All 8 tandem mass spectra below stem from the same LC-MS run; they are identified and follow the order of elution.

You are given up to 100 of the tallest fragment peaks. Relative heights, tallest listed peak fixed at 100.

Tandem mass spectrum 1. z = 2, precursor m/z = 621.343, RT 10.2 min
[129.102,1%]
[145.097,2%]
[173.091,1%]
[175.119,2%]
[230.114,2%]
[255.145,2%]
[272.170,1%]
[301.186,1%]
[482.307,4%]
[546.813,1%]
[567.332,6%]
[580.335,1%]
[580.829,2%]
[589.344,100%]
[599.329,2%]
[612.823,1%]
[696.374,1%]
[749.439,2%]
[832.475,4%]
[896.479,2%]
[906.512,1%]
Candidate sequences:
- TAGVM(ox)QRPLPR (0.90)
Peaks accounted for: a2 at 145.10 | b2 at 173.09 | y1 at 175.12 | b3 at 230.11 | y2-NH3 at 255.15 | y2 at 272.17 | y4 at 482.31 | precursor-CH4SO²⁺ at 589.34 | precursor-NH3²⁺ at 612.82 | b7-CH4SO at 696.37 | y6-NH3 at 749.44 | y7-NH3 at 896.48 | b9-CH4SO at 906.51

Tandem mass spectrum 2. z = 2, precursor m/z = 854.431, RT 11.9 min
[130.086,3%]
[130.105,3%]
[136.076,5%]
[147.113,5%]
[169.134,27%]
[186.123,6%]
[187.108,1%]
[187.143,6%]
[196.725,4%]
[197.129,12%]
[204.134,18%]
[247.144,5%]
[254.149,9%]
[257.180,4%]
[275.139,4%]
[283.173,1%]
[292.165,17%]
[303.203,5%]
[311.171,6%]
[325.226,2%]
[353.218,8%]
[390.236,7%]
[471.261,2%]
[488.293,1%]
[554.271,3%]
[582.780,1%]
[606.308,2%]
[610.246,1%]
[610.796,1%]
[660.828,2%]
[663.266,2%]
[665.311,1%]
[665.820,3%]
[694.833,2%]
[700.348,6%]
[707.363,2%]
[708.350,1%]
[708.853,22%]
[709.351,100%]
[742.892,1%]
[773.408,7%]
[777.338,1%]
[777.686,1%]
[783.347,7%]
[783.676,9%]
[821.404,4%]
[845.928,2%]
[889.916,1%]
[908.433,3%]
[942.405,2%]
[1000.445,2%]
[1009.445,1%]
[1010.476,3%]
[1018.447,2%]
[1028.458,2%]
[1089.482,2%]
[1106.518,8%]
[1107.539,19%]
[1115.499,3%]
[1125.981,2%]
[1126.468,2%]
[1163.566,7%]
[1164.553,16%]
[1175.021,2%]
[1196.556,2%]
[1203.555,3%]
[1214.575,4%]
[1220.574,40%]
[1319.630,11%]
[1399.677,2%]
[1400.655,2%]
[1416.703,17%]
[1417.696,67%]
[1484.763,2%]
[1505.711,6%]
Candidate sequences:
- YKPVGGPTSNTSESVGK (0.99)
Peaks accounted for: y1-NH3 at 130.09 | Y immonium at 136.08 | y1 at 147.11 | y2-H2O at 186.12 | y2-NH3 at 187.11 | y2 at 204.13 | internal PVG at 254.15 | b2-NH3 at 275.14 | b2 at 292.17 | y3 at 303.20 | internal PVGG at 311.17 | internal KPV at 325.23 | y4 at 390.24 | b4-NH3 at 471.26 | b4 at 488.29 | y6 at 606.31 | y13²⁺ at 610.80 | b14-NH3²⁺ at 694.83 | y15-NH3²⁺ at 700.35 | y7 at 707.36 | y15²⁺ at 708.85 | y8 at 821.40 | precursor-NH3²⁺ at 845.93 | y9 at 908.43 | y11 at 1106.52 | y12 at 1163.57 | y13-NH3 at 1203.56 | y13 at 1220.57 | y14 at 1319.63 | y15-NH3 at 1399.68 | y15 at 1416.70

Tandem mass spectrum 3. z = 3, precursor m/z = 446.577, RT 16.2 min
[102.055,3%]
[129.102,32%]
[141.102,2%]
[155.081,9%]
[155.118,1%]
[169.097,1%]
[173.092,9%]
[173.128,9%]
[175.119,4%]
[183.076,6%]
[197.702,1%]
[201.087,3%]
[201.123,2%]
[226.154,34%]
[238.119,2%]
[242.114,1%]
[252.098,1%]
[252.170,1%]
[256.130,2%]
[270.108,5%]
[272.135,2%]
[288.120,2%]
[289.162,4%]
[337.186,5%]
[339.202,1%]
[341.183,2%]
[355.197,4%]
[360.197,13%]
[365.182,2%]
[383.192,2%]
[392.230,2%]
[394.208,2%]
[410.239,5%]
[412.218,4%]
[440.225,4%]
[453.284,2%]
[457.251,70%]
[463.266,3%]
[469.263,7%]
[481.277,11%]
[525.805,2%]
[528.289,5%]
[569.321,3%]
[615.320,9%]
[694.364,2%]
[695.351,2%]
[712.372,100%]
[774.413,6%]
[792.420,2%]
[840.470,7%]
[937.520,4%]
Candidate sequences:
- EASLPKPSAPANR (0.99)
Peaks accounted for: a1 at 102.06 | internal AP-CO at 141.10 | internal AP at 169.10 | a2 at 173.09 | internal SL-CO at 173.13 | y1 at 175.12 | b2-H2O at 183.08 | b2 at 201.09 | internal SL at 201.12 | internal PK at 226.15 | internal PSA-H2O at 238.12 | internal PSA at 256.13 | b3-H2O at 270.11 | y2-NH3 at 272.14 | b3 at 288.12 | y2 at 289.16 | y3 at 360.20 | b4-H2O at 383.19 | internal PKPS at 410.24 | y4-NH3 at 440.23 | y4 at 457.25 | y9²⁺ at 469.26 | internal PKPSA at 481.28 | y10²⁺ at 525.81 | y5 at 528.29 | y11²⁺ at 569.32 | y6 at 615.32 | y7-H2O at 694.36 | y7-NH3 at 695.35 | y7 at 712.37 | b8-H2O at 792.42 | y8 at 840.47 | y9 at 937.52

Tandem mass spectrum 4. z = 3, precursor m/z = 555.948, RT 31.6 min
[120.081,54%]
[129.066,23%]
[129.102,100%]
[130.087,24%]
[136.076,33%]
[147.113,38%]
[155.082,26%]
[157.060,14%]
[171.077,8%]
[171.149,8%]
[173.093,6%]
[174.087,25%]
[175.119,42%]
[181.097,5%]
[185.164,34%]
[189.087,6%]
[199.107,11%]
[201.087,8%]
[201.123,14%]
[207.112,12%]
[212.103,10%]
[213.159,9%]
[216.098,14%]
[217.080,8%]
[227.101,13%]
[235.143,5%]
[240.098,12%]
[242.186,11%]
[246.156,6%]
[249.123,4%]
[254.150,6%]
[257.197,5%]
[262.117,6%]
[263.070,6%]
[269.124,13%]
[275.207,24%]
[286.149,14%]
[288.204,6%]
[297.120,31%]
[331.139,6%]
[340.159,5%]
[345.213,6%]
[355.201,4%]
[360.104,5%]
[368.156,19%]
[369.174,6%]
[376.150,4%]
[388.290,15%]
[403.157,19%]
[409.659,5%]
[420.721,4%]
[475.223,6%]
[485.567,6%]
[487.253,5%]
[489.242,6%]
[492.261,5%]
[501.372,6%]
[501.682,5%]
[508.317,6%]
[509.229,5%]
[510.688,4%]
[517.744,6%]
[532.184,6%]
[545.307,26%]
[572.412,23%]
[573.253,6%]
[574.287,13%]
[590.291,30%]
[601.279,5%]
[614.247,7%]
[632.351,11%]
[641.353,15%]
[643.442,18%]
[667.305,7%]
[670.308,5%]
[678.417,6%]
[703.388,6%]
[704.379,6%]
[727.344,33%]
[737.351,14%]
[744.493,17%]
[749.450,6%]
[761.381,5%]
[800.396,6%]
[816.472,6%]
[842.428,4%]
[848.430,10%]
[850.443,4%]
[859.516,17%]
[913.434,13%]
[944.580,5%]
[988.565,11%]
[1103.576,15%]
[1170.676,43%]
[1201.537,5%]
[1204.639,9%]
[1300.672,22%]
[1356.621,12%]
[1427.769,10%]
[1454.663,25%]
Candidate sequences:
- TDSESGKLLSSSIDAR (0.90)
Peaks accounted for: y1 at 175.12 | y3²⁺ at 181.10 | a2 at 189.09 | b2 at 217.08 | y2 at 246.16 | y10²⁺ at 545.31 | b15-H2O²⁺ at 737.35

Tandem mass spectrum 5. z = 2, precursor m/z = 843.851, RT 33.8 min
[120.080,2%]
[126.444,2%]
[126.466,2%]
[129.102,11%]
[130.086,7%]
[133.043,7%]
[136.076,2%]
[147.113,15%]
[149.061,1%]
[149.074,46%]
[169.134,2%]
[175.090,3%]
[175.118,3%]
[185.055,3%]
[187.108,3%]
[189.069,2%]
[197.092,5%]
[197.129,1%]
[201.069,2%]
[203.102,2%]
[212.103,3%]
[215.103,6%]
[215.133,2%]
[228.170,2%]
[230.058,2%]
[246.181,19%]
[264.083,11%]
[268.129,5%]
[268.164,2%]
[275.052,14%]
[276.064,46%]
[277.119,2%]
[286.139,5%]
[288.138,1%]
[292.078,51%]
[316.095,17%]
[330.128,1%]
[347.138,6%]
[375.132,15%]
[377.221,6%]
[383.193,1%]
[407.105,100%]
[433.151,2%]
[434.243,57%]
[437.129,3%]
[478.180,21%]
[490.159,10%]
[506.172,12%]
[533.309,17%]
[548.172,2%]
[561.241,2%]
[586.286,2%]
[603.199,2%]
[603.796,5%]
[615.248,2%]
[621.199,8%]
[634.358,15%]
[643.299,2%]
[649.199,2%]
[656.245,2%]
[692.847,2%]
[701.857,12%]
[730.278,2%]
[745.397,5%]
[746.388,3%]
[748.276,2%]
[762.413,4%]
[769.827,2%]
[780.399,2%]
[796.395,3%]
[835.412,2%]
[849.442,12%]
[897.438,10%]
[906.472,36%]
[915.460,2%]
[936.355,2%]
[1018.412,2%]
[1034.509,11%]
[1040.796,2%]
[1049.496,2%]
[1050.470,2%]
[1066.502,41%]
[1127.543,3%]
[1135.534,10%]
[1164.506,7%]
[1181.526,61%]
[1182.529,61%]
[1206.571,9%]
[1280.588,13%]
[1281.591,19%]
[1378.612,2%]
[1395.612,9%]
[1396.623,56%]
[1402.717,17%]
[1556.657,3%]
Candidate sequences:
- MC(cam)DVDC(cam)GSQTVGMVK (0.99)
Peaks accounted for: y1-H2O at 129.10 | y1-NH3 at 130.09 | C(cam) immonium at 133.04 | y1 at 147.11 | internal DV-CO at 187.11 | internal GM at 189.07 | internal DV at 215.10 | y2-H2O at 228.17 | y2 at 246.18 | a2 at 264.08 | internal C(cam)D at 276.06 | internal VGM at 288.14 | b2 at 292.08 | internal DVD at 330.13 | internal C(cam)DV at 375.13 | y3 at 377.22 | b3 at 407.11 | internal C(cam)GSQ at 433.15 | y4 at 434.24 | a4 at 478.18 | internal C(cam)DVD at 490.16 | b4 at 506.17 | y5 at 533.31 | b5 at 621.20 | y6 at 634.36 | y7-NH3 at 745.40 | y7 at 762.41 | y8 at 849.44 | y9 at 906.47 | y10 at 1066.50 | y11-NH3 at 1164.51 | y11 at 1181.53 | y11 iso1 at 1182.53 | y12 at 1280.59 | y12 iso1 at 1281.59 | y13 at 1395.61

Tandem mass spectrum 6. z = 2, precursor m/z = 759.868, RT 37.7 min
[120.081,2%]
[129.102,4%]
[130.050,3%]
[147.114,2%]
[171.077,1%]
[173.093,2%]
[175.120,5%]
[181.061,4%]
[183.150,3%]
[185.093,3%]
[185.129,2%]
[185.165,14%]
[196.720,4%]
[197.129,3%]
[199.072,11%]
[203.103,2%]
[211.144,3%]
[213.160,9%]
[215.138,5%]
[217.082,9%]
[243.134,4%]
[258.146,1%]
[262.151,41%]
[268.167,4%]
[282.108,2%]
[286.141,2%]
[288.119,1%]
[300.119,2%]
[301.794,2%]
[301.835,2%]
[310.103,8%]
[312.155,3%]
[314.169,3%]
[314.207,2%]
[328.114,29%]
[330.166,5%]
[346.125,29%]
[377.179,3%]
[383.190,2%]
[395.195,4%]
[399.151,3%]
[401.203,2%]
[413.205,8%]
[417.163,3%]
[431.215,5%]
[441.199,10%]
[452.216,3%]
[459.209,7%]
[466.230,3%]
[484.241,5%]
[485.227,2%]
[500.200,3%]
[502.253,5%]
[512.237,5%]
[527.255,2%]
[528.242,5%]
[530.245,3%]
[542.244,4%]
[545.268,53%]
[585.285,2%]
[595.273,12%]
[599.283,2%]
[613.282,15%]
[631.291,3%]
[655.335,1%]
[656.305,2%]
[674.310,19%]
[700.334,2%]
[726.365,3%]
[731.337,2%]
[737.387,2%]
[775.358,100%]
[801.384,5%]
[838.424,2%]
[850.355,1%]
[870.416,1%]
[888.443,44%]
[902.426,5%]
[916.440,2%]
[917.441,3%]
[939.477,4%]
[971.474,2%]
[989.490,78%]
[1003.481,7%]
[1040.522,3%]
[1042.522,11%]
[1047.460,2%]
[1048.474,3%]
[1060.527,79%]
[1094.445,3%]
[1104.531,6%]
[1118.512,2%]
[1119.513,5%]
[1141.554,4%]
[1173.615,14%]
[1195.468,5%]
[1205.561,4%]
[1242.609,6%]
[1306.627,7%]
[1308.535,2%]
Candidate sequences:
- ESEIATITEPADSR (0.99)
Peaks accounted for: internal AT at 173.09 | y1 at 175.12 | internal IA at 185.13 | internal TI-H2O at 197.13 | b2-H2O at 199.07 | internal TI at 215.14 | b2 at 217.08 | internal EI at 243.13 | y2 at 262.15 | internal SEI-H2O at 312.16 | internal EIA at 314.17 | b3-H2O at 328.11 | internal SEI at 330.17 | b3 at 346.13 | y3 at 377.18 | internal SEIA at 401.20 | a4 at 431.22 | b4-H2O at 441.20 | b4 at 459.21 | a5 at 502.25 | b5-H2O at 512.24 | y5-H2O at 527.26 | y5-NH3 at 528.24 | b5 at 530.25 | y5 at 545.27 | b6-H2O at 613.28 | b6 at 631.29 | y6-H2O at 656.31 | y6 at 674.31 | b7-H2O at 726.37 | y7 at 775.36 | y8 at 888.44 | y9-H2O at 971.47 | y9 at 989.49 | y10-H2O at 1042.52 | y10 at 1060.53 | y11 at 1173.62

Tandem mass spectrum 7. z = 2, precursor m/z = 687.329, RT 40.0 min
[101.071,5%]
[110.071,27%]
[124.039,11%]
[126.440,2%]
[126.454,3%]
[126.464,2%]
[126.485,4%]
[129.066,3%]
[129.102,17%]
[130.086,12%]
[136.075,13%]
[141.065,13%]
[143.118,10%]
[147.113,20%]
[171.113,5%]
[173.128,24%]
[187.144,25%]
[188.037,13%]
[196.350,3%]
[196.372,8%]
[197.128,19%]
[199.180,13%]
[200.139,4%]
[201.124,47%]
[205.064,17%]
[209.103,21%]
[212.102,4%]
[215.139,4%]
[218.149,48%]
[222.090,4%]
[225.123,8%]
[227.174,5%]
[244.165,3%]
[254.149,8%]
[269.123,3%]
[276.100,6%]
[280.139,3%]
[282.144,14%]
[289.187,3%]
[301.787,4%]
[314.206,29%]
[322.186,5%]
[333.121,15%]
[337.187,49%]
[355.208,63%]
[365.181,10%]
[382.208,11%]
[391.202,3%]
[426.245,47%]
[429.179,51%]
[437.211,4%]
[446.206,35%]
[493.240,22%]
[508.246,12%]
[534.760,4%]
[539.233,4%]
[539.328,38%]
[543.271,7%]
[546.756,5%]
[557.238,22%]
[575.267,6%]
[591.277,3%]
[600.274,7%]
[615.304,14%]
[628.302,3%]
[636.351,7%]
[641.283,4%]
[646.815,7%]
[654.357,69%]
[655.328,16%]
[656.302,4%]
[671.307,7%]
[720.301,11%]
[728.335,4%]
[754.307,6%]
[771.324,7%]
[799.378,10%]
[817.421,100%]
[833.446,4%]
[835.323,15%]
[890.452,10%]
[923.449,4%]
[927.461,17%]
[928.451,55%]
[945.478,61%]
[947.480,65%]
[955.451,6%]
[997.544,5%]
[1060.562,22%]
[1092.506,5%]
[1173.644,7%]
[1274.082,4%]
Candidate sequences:
- (pyro)-QIGM(ox)QYDLAHAK (0.99)
Peaks accounted for: Q immonium at 101.07 | H immonium at 110.07 | y1-H2O at 129.10 | y1-NH3 at 130.09 | Y immonium at 136.08 | internal IG-CO at 143.12 | y1 at 147.11 | internal IG at 171.11 | a2 at 197.13 | y2-H2O at 200.14 | y2-NH3 at 201.12 | internal GM(ox) at 205.06 | internal AH at 209.10 | y2 at 218.15 | b2 at 225.12 | a3 at 254.15 | internal M(ox)Q at 276.10 | internal AHA at 280.14 | b3 at 282.14 | internal LAH at 322.19 | internal GM(ox)Q at 333.12 | y3 at 355.21 | b4-CH4SO at 365.18 | y4 at 426.25 | b4 at 429.18 | internal DLAH at 437.21 | internal IGM(ox)Q at 446.21 | b5-CH4SO at 493.24 | y5 at 539.33 | y10-CH4SO²⁺ at 543.27 | y9²⁺ at 546.76 | b5 at 557.24 | y10²⁺ at 575.27 | y6-H2O at 636.35 | y6 at 654.36 | precursor-CH4SO²⁺ at 655.33 | b6-CH4SO at 656.30 | b6 at 720.30 | b7-CH4SO at 771.32 | y7 at 817.42 | b7 at 835.32 | y8-H2O at 927.46 | y8-NH3 at 928.45 | y8 at 945.48 | b9-CH4SO at 955.45 | y9 at 1092.51
Likely interfering peptide: TVIIGGGDTATVAAK (2+, m/z 687.39): y3 at 289.19 | b3 at 314.21 | y10 at 890.45 | y11 at 947.48 | y12 at 1060.56 | y13 at 1173.64

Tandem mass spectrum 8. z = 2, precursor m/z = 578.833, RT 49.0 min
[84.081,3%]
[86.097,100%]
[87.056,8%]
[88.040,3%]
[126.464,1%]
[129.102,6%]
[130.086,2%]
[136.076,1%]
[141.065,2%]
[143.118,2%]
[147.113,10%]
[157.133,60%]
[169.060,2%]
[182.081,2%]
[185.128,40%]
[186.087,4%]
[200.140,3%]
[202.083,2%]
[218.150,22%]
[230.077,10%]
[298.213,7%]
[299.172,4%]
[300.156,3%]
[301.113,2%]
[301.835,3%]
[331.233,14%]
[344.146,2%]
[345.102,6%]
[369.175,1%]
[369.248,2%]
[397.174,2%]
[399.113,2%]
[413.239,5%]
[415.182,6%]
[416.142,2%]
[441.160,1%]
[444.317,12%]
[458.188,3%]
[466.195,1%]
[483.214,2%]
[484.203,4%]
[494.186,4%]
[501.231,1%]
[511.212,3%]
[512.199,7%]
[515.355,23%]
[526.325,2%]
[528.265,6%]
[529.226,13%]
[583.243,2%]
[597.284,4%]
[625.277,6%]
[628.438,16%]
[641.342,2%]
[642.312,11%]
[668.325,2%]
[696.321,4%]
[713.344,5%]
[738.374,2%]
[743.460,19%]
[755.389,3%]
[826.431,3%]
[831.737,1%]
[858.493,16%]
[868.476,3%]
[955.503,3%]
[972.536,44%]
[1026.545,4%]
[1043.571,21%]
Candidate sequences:
- LANDDIALIAK (0.99)
Peaks accounted for: K-NH3 immonium at 84.08 | L/I immonium at 86.10 | N immonium at 87.06 | D immonium at 88.04 | y1-H2O at 129.10 | y1-NH3 at 130.09 | y1 at 147.11 | a2 at 157.13 | b2 at 185.13 | internal AN at 186.09 | y2-H2O at 200.14 | internal ND-CO at 202.08 | y2 at 218.15 | internal ND at 230.08 | internal IAL at 298.21 | b3 at 299.17 | internal DIA at 300.16 | internal AND at 301.11 | y3 at 331.23 | internal DDI at 344.15 | internal NDD at 345.10 | internal ALIA at 369.25 | b4-NH3 at 397.17 | internal DIAL at 413.24 | internal DDIA at 415.18 | internal ANDD at 416.14 | y4 at 444.32 | internal NDDI at 458.19 | a5 at 501.23 | b5-H2O at 511.21 | b5-NH3 at 512.20 | y5 at 515.36 | b5 at 529.23 | b6-NH3 at 625.28 | y6 at 628.44 | b6 at 642.31 | b7-NH3 at 696.32 | b7 at 713.34 | y7 at 743.46 | b8 at 826.43 | y8 at 858.49 | y9-NH3 at 955.50 | y9 at 972.54 | y10-NH3 at 1026.55 | y10 at 1043.57

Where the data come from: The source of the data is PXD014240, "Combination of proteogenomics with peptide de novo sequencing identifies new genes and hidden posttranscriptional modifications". The sample originates from Sordaria macrospora. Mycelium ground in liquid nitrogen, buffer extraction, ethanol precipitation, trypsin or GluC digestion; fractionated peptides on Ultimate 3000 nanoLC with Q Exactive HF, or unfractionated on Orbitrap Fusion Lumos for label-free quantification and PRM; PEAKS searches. Conditions of this sample: strain: R19027 (wild type); genotype: wild type; genome: PRJNA391581; material: mycelium; time: 7 days; medium: BMM liquid medium; method: trypsin digestion, pH 8. Proteolytic enzyme: trypsin.